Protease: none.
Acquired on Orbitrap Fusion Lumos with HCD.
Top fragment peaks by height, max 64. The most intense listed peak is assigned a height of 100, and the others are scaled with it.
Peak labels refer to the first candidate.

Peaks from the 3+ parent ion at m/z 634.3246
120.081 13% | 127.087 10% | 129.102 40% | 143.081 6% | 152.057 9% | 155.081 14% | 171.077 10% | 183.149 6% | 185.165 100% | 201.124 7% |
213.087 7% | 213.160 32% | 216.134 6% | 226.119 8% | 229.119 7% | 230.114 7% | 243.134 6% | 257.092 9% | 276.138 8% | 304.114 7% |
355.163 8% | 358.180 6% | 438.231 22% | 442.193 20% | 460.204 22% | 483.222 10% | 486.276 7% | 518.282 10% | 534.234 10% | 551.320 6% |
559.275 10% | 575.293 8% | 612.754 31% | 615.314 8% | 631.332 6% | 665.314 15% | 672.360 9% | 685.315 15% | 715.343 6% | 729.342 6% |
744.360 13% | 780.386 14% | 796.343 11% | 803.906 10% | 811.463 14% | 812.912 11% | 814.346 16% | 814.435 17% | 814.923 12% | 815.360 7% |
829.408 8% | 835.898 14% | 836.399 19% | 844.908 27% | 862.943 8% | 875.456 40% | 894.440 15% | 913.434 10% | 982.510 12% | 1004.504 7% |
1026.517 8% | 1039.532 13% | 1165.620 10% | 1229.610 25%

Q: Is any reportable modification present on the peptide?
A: Yes: oxidation on M12.

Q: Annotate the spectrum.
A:
- 185.165: a2
- 201.124: int(VE-CO)
- 213.087: int(DP)
- 213.160: b2
- 216.134: int(SK)
- 226.119: int(PQ)
- 229.119: int(VE)
- 243.134: y2-H2O
- 276.138: int(M[+15.9949]K)
- 355.163: int(PQE)
- 358.180: int(PIM[+15.9949])
- 438.231: y7(2+)
- 460.204: int(ESKD)
- 486.276: int(PIM[+15.9949]K)
- 518.282: y4
- 615.314: y10(2+)
- 665.314: y5
- 672.360: b6
- 744.360: int(PIM[+15.9949]KEE)
- 780.386: y13(2+)
- 811.463: y7-CH4SO
- 812.912: y14-CH4SO(2+)
- 835.898: y14-H2O(2+)
- 836.399: y14-NH3(2+)
- 844.908: y14(2+)
- 875.456: y7
- 894.440: y15(2+)
- 1004.504: y8
- 1026.517: b9
- 1165.620: y10-CH4SO
- 1229.610: y10

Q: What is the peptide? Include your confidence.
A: IVESKDPQEPIM[+15.9949]KEEI - near certain

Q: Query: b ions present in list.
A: b2, b6 and b9.

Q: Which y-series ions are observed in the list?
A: y4, y5, y7, y8, y10, y13, y14 and y15.

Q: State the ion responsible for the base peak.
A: The peak at m/z 185.165 is the ion a2, which here means the first 2 residues (IV), charge 1+, minus CO.

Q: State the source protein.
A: Delta-1-pyrroline-5-carboxylate dehydrogenase, mitochondrial (ALDH4A1, P30038), residues 433 to 448.